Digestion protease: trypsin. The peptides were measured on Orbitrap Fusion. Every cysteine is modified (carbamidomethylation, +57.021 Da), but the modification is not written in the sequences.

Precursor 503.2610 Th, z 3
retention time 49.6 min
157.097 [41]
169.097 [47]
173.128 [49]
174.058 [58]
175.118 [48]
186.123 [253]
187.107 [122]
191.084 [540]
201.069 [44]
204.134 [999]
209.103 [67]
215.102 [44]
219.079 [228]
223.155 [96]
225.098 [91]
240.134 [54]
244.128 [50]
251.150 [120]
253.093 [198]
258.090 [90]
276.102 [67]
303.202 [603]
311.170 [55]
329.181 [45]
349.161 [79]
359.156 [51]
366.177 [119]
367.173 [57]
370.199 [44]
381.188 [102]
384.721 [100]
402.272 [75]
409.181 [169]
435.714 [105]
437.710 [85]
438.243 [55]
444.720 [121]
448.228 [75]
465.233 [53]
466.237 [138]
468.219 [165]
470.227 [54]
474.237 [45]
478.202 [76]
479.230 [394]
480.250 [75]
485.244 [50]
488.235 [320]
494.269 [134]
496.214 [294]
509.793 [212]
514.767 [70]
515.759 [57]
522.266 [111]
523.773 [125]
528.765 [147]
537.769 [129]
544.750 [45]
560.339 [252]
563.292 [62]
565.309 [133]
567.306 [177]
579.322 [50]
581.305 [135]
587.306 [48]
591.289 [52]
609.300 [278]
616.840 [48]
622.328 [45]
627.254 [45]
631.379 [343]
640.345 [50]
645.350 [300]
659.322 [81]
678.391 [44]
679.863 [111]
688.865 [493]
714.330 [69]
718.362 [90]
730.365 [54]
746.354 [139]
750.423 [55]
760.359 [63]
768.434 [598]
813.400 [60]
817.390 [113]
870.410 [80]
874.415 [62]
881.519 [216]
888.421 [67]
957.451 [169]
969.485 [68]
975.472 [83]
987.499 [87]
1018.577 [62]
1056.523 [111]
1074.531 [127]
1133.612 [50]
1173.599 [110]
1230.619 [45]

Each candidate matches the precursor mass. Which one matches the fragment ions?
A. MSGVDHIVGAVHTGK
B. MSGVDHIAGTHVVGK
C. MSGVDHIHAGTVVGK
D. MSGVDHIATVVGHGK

C fits best.

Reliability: very likely, 95%
Not ruled out: M(ox)AGVDHIHAGTVVGK (long shot, 5%)
Explained peaks (best match):
y2 204.134
y3 303.202
y4 402.272
y6 560.339
y7 631.379
y8 768.434
y8(2+) 384.721
y9 881.519
y10 1018.577
y10(2+) 509.793
y11 1133.612
y11(2+) 567.306
y12(2+) 616.840
y13(2+) 645.350
y14(2+) 688.865
b2 219.079
b3 276.102
b6 627.254
y2-H2O 186.123
y2-NH3 187.107
y8-H2O 750.423
y14-H2O(2+) 679.863
b2-H2O 201.069
b3-H2O 258.090
b11-H2O(2+) 544.750
a2 191.084
int GV 157.097
int HA 209.103
int VD 215.102
int HI-CO 223.155
int DH-CO 225.098
int SGV 244.128
int HI 251.150
int DH 253.093
int AGTV 329.181
int SGVD 359.156
int DHI 366.177
int HAGT 367.173
int GVDH 409.181